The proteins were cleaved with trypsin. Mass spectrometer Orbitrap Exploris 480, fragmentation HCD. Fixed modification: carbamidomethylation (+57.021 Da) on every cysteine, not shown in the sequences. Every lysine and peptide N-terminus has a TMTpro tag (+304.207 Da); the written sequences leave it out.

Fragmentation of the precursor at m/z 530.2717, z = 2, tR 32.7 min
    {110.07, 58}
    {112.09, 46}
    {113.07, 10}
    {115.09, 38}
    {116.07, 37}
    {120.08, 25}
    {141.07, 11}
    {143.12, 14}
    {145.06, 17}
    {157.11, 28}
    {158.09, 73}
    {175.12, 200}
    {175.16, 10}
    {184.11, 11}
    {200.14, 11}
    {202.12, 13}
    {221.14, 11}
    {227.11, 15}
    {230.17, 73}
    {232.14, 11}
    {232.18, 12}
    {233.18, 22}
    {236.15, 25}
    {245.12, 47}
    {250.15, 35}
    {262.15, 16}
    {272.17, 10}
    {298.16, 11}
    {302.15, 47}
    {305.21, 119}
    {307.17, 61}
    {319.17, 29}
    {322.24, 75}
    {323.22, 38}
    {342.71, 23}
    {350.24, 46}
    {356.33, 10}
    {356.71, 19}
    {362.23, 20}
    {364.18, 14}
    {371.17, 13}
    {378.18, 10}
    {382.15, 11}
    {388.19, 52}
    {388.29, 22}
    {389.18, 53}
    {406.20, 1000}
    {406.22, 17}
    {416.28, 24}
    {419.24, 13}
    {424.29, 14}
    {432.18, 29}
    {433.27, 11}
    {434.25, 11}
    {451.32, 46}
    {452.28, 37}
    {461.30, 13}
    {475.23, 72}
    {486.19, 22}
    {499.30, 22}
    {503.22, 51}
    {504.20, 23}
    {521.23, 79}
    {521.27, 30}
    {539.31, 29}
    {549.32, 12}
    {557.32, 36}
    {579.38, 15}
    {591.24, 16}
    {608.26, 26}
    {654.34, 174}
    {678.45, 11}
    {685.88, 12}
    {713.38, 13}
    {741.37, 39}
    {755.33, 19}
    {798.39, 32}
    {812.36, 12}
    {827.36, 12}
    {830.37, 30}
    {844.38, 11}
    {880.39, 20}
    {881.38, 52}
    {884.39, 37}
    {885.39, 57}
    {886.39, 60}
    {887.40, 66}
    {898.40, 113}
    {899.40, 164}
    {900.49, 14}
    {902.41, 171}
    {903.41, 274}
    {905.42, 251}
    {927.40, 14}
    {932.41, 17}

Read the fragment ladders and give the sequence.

The precursor has m/z 530.2717 and charge 2+, which gives a neutral mass of 1058.529 Da.

For the y series, read from the C-terminus and start from water plus a proton (19.018):
y1 175.12: +156.10 = R
y2 262.15: +87.03 = S
y3 319.17: +57.02 = G
y4 406.20: +87.03 = S
y5 521.23: +115.03 = a mass that would fit D
y6 608.26: +87.03 = S
Last y ion to MH+: 451.28 = F with the terminal +304.21

b ions: N-terminus first, starting mass one proton (1.007):
b1 452.28: +451.27 = F with the terminal +304.21
b2 539.31: +87.03 = S
b3 654.34: +115.03 = a mass that would fit D
b4 741.37: +87.03 = S
b5 798.39: +57.02 = G
Gap between the last b ion and the whole peptide (MH+, less water): 243.14 = a gap, perhaps R + S

Reading, N- to C-terminus: FS[115.03 Da]SGSR (unresolved stretches are given as masses).

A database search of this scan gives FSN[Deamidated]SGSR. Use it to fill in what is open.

- N[Deamidated]: calculated 115.027, observed 115.03
Total: 1058.532 Da calculated, 1058.529 Da from the precursor.

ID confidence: very high, 99%
Peaks accounted for: R-17 immonium 112.09 | F immonium 120.08 | SG internal 145.06 | y1-18 157.11 | y1-17 158.09 | y1 175.12 | y2-17 245.12 | y2 262.15 | y3-17 302.15 | tag ion 305.21 | y3 319.17 | y4-18 388.19 | y4-17 389.18 | y4 406.20 | a1 424.29 | b1 452.28 | y5-18 503.22 | y5-17 504.20 | y5 521.23 | precursor-18^2 521.27 | b2 539.31 | y6-17 591.24 | y6 608.26 | b3 654.34 | a4 713.38 | b4 741.37 | b5 798.39